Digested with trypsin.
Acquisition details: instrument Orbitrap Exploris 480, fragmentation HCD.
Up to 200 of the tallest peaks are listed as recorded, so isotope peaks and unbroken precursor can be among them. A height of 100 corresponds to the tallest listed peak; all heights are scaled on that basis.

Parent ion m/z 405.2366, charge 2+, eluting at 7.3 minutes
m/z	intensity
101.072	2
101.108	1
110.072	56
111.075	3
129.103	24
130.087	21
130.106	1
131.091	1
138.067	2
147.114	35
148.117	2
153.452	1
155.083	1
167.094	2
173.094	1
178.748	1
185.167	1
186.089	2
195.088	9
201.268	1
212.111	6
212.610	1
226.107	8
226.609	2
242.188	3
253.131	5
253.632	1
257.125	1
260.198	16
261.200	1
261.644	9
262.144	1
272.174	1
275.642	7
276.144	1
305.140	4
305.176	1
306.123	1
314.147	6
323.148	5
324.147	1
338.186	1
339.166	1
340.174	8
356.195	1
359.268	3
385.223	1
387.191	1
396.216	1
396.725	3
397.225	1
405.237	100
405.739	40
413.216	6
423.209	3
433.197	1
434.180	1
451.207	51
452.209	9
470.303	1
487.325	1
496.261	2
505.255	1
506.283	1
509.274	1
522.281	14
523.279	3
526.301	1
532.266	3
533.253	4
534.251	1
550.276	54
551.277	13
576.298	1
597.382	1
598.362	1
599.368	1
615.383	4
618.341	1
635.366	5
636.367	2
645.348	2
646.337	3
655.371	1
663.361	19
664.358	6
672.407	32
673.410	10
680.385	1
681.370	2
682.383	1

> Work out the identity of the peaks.
y1 147.114 | y2 260.198 | y3 359.268 | y4 487.325 | y5 615.383 | y6 672.407 | b2 195.088 | b3 323.148 | b4 451.207 | b4^2 226.107 | b5 550.276 | b5^2 275.642 | b6 663.361 | y1-18 129.103 | y1-17 130.087 | y2-18 242.188 | y4-17 470.303 | y5-17 598.362 | b3-18 305.140 | b3-17 306.123 | b4-18 433.197 | b4-17 434.180 | b5-18 532.266 | b5-17 533.253 | b6-18 645.348 | b6-17 646.337 | a2 167.094 | a4 423.209 | a5 522.281 | a6 635.366 | prec-17^2 396.725 | prec^2 405.237 | internal-GQ 186.089 | internal-QQ 257.125 | internal-GQQ 314.147 | internal-QQV 356.195 | internal-GQQV 413.216 | imm Q 101.072 | imm K 101.108 | imm H 110.072 | imm H+i 111.075 | y1-18+i 130.106 | y1-17+i 131.091 | y1+i 148.117 | b4^2+i 226.609 | y2+i 261.200 | b5^2+i 276.144 | prec-17^2+i 397.225 | prec^2+i 405.739 | b4+i 452.209 | a5+i 523.279 | b5+i 551.277 | y5-17+i 599.368 | a6+i 636.367 | y6+i 673.410

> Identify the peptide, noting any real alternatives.
HGQQVLK
Conf.: high
Next best: n/a